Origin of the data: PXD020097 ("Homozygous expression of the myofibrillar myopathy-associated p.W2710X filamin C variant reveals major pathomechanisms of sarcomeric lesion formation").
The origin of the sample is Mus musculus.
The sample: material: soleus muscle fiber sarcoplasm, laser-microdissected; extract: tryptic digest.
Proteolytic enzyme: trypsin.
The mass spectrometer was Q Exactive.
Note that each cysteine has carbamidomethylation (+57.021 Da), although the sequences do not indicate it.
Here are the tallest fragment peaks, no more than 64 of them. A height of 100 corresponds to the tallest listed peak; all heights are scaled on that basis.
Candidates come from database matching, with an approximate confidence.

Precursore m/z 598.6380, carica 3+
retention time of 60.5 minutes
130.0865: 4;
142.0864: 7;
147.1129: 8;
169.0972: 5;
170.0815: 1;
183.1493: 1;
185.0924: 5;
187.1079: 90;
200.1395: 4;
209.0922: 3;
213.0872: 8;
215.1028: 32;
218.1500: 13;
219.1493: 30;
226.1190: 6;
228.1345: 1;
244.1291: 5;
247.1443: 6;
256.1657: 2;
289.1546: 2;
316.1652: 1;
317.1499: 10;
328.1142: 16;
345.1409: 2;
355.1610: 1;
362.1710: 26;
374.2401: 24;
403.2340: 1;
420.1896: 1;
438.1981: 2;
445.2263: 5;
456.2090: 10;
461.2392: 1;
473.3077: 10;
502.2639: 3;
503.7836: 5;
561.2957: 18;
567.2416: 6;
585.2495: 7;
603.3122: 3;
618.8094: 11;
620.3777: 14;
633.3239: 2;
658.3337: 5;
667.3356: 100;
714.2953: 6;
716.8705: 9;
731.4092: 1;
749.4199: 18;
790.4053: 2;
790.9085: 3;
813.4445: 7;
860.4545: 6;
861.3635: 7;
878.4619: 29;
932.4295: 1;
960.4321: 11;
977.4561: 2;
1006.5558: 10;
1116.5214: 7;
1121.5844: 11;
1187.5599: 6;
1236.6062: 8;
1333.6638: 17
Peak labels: {"y1 +K": 147.1129, "y2 +A": 218.1500, "y3 +K[+27.9949]": 374.2401, "y4 +V": 473.3077, "y5 +F": 620.3777, "y6 +E": 749.4199, "y7 +E": 878.4619, "y8 +K": 1006.5558, "y8^2": 503.7836, "y9 +D": 1121.5844, "y9^2": 561.2957, "y10 +D": 1236.6062, "y10^2": 618.8094, "y11 +P": 1333.6638, "y11^2": 667.3356, "y12^2 +V": 716.8705, "y13^2 +F": 790.4053, "b2 +DV": 215.1028, "b3 +F": 362.1710, "b4 +V": 461.2392, "y1-17": 130.0865, "y2-18": 200.1395, "y6-18": 731.4092, "y7-18": 860.4545, "y11-18^2": 658.3337, "a2": 187.1079, "int(PD-28)": 185.0924, "int(PD)": 213.0872, "int(VF-28)": 219.1493, "int(K[+27.9949]A)": 228.1345, "int(DK)": 244.1291, "int(VF)": 247.1443, "int(VK[+27.9949])": 256.1657, "int(PDD)": 328.1142, "int(FVK[+27.9949])": 403.2340, "int(PDDK)": 456.2090, "int(PDDKE)": 585.2495, "int(PDDKEE)": 714.2953, "y13^2 13C": 790.9085}
Likeliest peptide: DVFVPDDKEEFVK[+27.9949]AK 90%
Elemental formula: C82H124N18O27
Mass error: +2.1 ppm
Bonds covered: 13 of 14
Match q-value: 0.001
From protein: Myosin-7 (Myh7, Q91Z83)
Organism: Mus musculus
Measured neutral mass: 1792.892 Da